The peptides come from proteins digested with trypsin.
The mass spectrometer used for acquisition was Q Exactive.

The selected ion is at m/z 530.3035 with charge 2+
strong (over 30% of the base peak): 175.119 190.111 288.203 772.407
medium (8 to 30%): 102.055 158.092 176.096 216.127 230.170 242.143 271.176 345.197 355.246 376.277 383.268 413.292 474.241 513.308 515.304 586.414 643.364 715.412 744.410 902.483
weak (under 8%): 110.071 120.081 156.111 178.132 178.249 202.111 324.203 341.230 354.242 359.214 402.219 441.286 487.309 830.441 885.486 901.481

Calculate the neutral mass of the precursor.
1058.592 Da, found by subtracting 1.00728 from the m/z and multiplying the difference by 2.

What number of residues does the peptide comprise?
Peptide length = 7 residues.

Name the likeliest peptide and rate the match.
[+229.1629]-DGLQELR (98%)

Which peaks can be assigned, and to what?
102.055,Imm-E
158.092,y(1)-NH3
175.119,y(1)
230.170,whole tag
271.176,y(2)-NH3
288.203,y(2)
345.197,b(1)
402.219,b(2)
487.309,a(3)
515.304,b(3)
643.364,b(4)
715.412,y(6)
744.410,a(5)
772.407,b(5)
885.486,b(6)

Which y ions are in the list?
y1, y2 and y6.

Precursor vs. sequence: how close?
theoretical_mz=530.3034; error=+0.1 ppm.

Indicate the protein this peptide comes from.
Cytoplasmic dynein 2 heavy chain 1 (DYNC2H1, Q8NCM8), residues 720 to 726.

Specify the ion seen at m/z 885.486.
Identity of m/z 885.486: b(6) - the first 6 residues (DGLQEL), charge 1+.